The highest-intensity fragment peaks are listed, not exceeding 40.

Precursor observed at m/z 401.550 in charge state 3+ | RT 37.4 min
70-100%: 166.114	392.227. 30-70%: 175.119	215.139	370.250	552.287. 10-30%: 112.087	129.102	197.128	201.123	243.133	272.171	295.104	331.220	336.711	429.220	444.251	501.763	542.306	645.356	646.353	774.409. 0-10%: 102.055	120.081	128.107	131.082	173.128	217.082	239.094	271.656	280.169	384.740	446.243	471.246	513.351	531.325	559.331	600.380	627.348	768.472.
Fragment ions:
y9++ 552.287
y1 175.119
y8++ 501.763
y7++ 444.251
y6 774.409
y5 646.353
b2 201.123
imm R-NH3 112.087
a2 173.128
imm E 102.055
y4 531.325
Shortlist:
1. VTDIQDKVER (confidence 0.99)
Mods: none
Formula: C50H87N15O19
Matched intensity: 27%
Backbone bonds with an ion: 7 of 9
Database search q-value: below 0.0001
Observed mass: 1201.628 Da
Residues whose order the peaks leave open: K7-E9

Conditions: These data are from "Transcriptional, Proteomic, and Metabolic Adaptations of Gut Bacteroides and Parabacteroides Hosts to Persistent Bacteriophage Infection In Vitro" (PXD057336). Peptides were generated by digestion with trypsin. How were the spectra acquired? On Orbitrap Exploris 480, using HCD.